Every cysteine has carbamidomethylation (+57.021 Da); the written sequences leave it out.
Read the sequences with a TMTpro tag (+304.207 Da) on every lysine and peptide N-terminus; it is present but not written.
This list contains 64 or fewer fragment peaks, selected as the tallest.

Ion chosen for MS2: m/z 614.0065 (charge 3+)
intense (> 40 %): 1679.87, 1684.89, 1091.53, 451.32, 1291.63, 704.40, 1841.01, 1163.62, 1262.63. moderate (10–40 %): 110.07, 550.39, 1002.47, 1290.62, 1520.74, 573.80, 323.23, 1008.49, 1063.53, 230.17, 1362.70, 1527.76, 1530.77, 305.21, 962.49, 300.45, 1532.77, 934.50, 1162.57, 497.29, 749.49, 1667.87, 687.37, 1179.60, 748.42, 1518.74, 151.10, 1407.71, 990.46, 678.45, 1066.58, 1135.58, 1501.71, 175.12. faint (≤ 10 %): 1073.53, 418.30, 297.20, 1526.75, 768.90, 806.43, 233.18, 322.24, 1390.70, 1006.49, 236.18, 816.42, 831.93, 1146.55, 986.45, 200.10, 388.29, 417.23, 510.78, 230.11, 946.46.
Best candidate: RQDEEEAQVK
How sure: 0.99
Alternatives: none in contention
Elemental formula: C65[13C]14H132N18[15N]4O27 | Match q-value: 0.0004 | Protein: mRNA export factor GLE1 (GLE1, Q53GS7) | Location: 338-347 | Species: Homo sapiens | Measured neutral mass: 1838.998 Da | Order not fixed by the main ion series: R1-D3
Assignments: 451.32 = y1, 550.39 = y2, 678.45 = y3, 749.49 = y4, 704.40 = b3, 417.23 = b4++, 962.49 = b5, 1091.53 = b6, 1162.57 = b7, 1290.62 = b8, 687.37 = b3-NH3, 816.42 = b4-NH3, 1073.53 = b6-H2O, 934.50 = a5, 1063.53 = a6, 1262.63 = a8, 305.21 = tag ion

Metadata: Organism(s): Homo sapiens. The peptides result from digestion with trypsin. Source instrument: Q Exactive HF-X. Fragments with a clear isotope pattern were recalculated as singly charged ions.